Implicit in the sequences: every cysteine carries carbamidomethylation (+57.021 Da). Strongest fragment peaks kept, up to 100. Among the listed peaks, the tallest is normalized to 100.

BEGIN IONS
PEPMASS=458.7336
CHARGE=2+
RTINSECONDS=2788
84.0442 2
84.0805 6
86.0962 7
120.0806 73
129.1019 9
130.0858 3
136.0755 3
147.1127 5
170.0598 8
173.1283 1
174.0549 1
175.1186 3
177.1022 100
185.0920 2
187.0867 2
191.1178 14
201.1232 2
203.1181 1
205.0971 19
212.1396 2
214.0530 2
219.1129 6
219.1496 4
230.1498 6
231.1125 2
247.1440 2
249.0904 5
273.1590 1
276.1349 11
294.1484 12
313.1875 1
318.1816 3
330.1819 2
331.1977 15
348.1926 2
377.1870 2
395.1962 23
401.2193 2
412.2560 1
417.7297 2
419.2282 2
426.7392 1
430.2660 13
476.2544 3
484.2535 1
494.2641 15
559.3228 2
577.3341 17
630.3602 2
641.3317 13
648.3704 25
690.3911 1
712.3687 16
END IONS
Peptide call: GFAFVTM[Oxidation]K (very strong, 99%)
Modified residues: oxidation on M7
Error: +0.2 ppm
Explained intensity: 90%
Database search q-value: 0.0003
Measured neutral mass: 915.453 Da
Fragment matches: 84.0805: immonium K-NH3, 120.0806: immonium F, 129.1019: y1-H2O, 130.0858: y1-NH3, 147.1127: y1, 173.1283: int VT-CO, 177.1022: a2, 187.0867: b2-H2O, 191.1178: int FA-CO, 201.1232: int VT, 205.0971: b2, 219.1129: int FA, 219.1496: int FV-CO, 230.1498: y2-CH4SO, 247.1440: int FV, 249.0904: int TM[Oxidation], 276.1349: b3, 294.1484: y2, 318.1816: int AFV, 330.1819: int FVT-H2O, 331.1977: y3-CH4SO, 348.1926: int FVT, 377.1870: y3-H2O, 395.1962: y3, 419.2282: int AFVT, 430.2660: y4-CH4SO, 476.2544: y4-H2O, 494.2641: y4, 577.3341: y5-CH4SO, 641.3317: y5, 648.3704: y6-CH4SO, 712.3687: y6

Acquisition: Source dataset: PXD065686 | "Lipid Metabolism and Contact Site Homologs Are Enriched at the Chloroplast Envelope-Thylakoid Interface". Organism: Lathyrus oleraceus. The sample: material: chloroplast membrane fraction; extract: sucrose gradient membrane fraction, in-gel tryptic digest. Digestion of the proteins employed trypsin. Acquisition instrument: Orbitrap Eclipse.